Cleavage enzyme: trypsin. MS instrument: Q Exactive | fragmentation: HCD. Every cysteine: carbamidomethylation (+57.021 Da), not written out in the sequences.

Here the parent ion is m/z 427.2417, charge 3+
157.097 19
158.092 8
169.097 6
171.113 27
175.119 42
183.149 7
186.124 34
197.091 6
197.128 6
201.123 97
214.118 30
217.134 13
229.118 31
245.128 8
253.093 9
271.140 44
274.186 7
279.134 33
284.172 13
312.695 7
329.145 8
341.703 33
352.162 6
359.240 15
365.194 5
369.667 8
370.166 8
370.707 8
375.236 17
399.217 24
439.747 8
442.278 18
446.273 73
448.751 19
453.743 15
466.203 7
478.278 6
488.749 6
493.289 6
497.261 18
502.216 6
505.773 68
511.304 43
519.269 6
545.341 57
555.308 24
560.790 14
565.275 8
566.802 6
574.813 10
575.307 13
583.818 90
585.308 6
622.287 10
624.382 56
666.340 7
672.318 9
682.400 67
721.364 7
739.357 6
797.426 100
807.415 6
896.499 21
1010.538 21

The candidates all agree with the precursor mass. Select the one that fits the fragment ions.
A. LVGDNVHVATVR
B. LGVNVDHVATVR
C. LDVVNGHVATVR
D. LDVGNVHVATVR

(B)
Series b and y, matched ions: 10 for A, 16 for B, 9 for C and 9 for D.

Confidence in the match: firm, 99%
Peaks accounted for:
ion	m/z
y7	797.426
int TV	201.123
y11++	583.818
y4	446.273
y9++	505.773
y6	682.400
y5	545.341
int GVN	271.140
y1	175.119
int VN-CO	186.124
y6++	341.703
int VN	214.118
b2	171.113
y7++	399.217
y10++	555.308
y9	1010.538
y8	896.499
y8++	448.751
int GV	157.097
y9-NH3++	497.261
y3	375.236
y11-NH3++	575.307
y11-H2O++	574.813
int DH	253.093
y1-NH3	158.092
y8-H2O++	439.747
int NVD	329.145
int NVDH	466.203
y2	274.186
int VDH	352.162